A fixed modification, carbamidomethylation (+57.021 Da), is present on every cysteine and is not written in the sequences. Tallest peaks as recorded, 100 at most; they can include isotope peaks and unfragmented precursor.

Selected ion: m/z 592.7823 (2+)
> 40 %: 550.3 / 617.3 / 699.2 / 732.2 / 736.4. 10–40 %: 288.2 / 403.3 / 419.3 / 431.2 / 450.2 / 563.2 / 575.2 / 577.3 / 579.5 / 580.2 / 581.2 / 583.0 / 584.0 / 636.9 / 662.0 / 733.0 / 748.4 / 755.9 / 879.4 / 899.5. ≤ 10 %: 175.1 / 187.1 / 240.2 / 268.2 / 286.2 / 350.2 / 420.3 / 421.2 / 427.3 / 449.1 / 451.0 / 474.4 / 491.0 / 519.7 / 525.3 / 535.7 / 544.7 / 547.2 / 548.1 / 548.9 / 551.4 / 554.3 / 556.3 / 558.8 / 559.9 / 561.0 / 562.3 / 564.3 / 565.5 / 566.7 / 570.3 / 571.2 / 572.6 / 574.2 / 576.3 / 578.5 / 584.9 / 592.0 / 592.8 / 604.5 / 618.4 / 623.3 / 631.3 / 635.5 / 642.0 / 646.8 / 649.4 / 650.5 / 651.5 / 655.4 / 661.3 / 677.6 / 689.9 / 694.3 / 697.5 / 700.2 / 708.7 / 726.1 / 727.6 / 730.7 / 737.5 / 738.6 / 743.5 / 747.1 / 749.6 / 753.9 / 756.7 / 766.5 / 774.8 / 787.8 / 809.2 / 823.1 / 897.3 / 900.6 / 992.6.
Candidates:
  EGVYWMMLR	99%
Theoretical neutral mass: 1183.5518 Da | Matched intensity: 40% | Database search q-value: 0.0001 | Taxon: Trypanosoma brucei | Neutral mass: 1183.550 Da | Residues the ladder does not order: E1-G2
Peaks accounted for: y1 175.1, y2 288.2, y3 419.3, y4 550.3, y5 736.4, y6 899.5, y6²⁺ 450.2, b2 187.1, b3 286.2, b5 635.5, b3-H2O 268.2, b4-H2O 431.2, b5-H2O 617.3, b6-H2O 748.4, b7-H2O 879.4, p-H2O²⁺ 584.0, y3 iso1 420.3, y4 iso1 551.4, b5-H2O iso1 618.4, y5 iso1 737.5, y6 iso1 900.6

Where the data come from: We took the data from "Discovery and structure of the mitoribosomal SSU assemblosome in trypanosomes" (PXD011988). Source organism: Trypanosoma brucei brucei TREU927. Reduction (TCEP), alkylation (iodoacetamide), Lys-C and trypsin digestion, Sep-Pak tC18 cleanup; LC-MS/MS on LTQ Orbitrap Elite, 120,000 resolution MS1, ion trap fragmentation. The sample: strain: TREU927; material: affinity-purified mitoribosomal small subunit assembly intermediate. The protease here was trypsin. Instrument = LTQ Orbitrap Elite. Fragments were measured at unit resolution, so match them within 0.5 m/z.